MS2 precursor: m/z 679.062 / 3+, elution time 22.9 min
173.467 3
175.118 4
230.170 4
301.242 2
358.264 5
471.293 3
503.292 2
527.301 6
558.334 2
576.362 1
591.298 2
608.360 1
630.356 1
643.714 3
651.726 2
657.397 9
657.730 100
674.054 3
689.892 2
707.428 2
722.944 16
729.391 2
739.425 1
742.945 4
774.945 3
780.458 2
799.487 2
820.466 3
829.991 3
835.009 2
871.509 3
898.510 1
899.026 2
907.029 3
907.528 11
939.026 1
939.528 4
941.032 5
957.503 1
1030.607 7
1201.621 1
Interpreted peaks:
y1: 175.12
cleaved tag: 230.17
b5^2: 503.29
b3-CH4SO: 527.30
y5: 558.33
b3: 591.30
b7^2: 608.36
y6: 657.40
parent-CH4SO^3: 657.73
b8^2: 689.89
y11^2: 722.94
b9^2: 739.43
b10^2: 774.95
y12^2: 780.46
y7: 820.47
y13^2: 829.99
y9: 1030.61
Shortlist:
1. (tmt)-M(ox)VDGK(tmt)PLYVALAQR	confident
PTMs: a TMT 6/10/11-plex tag on the N-terminus, oxidation on M1 and a TMT 6/10/11-plex tag on K5
Molecular formula: C86[13C]8H157N21[15N]2O24S
Calculated mass: 2034.1702 Da
Matched intensity: 71%
Bond coverage: 9 of 13
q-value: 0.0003
From protein: Polyadenylate-binding protein (CTHT_0042990, G0SAP2)
Protein's organism: Chaetomium thermophilum
Observed mass: 2034.164 Da

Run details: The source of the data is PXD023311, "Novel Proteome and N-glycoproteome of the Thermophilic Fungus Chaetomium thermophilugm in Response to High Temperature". The biological source of the sample is Thermochaetoides thermophila. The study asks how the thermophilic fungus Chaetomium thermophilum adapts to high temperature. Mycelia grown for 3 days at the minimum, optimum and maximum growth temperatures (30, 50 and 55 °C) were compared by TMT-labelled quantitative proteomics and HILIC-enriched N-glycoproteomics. Digest: trypsin. The instrument was Q Exactive Plus, and the fragmentation method was HCD.